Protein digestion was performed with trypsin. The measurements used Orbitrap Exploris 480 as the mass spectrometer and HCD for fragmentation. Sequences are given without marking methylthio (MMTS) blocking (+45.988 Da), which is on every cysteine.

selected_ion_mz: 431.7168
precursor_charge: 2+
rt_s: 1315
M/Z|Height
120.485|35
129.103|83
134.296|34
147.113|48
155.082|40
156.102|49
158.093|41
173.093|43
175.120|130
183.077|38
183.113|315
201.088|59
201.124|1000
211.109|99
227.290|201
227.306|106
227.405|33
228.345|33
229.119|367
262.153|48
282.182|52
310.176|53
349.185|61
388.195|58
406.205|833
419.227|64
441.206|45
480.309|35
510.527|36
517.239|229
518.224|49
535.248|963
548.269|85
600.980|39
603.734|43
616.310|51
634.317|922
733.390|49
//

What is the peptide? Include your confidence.
EVVEGSSR (confident)

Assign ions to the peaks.
* 175.120 = y1
* 262.153 = y2
* 349.185 = y3
* 406.205 = y4
* 535.248 = y5
* 634.317 = y6
* 733.390 = y7
* 229.119 = b2
* 158.093 = y1-NH3
* 388.195 = y4-H2O
* 517.239 = y5-H2O
* 518.224 = y5-NH3
* 616.310 = y6-H2O
* 211.109 = b2-H2O
* 310.176 = b3-H2O
* 201.124 = a2

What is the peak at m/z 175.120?
m/z 175.120 represents y1, namely the last residue (R), charge 1+.